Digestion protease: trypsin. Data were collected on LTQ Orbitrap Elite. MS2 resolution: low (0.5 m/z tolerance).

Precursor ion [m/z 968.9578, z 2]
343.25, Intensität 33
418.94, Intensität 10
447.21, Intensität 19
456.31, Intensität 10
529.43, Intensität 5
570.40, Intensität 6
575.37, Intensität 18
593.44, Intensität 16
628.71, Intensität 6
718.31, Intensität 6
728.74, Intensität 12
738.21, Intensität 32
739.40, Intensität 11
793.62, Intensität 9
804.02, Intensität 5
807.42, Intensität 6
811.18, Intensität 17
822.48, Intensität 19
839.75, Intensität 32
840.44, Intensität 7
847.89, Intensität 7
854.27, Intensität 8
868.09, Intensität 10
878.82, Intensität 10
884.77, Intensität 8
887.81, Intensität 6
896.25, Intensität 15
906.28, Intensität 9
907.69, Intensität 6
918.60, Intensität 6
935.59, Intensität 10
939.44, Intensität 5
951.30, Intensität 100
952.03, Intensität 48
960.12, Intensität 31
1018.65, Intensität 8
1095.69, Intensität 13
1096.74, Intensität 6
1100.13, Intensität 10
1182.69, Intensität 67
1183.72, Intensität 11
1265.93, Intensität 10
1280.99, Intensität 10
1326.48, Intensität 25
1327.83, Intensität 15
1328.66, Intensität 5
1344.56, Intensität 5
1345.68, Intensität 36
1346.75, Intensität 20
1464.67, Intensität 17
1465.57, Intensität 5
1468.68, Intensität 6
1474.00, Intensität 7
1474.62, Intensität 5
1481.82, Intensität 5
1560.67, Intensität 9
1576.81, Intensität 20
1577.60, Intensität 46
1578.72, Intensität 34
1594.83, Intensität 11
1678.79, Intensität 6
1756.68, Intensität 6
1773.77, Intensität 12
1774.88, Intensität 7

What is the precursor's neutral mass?
The expression (m/z − 1.00728) × 2 evaluates to 1935.901 Da.

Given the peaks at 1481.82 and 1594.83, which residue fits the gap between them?
The gap equals 113.01 and corresponds to leucine or isoleucine (L/I), which has a residue mass of 113.08.

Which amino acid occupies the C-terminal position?
That is lysine (K).

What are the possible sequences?
QMGFQYSC(+57.02)INDHLPVK
Est. probability: 99%
Next best: none in contention

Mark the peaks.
{"1182.69": "y10", "1345.68": "y11", "343.25": "y3", "839.75": "y14++", "960.12": "parent-H2O++", "1326.48": "b11-H2O", "1576.81": "b13-H2O", "1346.75": "y11 isotope", "447.21": "b4-NH3", "822.48": "y7", "575.37": "b5-NH3 or y5-H2O", "1464.67": "b12-NH3", "811.18": "y13++", "593.44": "y5", "896.25": "b15++ or y15-H2O++", "1095.69": "y9", "1773.77": "b15-NH3", "1594.83": "b13", "1183.72": "y10 isotope", "935.59": "y8", "456.31": "y4", "1774.88": "b15-NH3 isotope", "918.60": "y8-NH3", "1096.74": "y9 isotope", "1481.82": "b12", "1465.57": "b12-NH3 isotope", "1344.56": "b11"}

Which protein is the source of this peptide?
ADP-ribosyl cyclase/cyclic ADP-ribose hydrolase (BST1, A0A8C0SEW5), residues 246 to 261.

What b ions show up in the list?
b11, b12 and b13.

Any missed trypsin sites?
None present.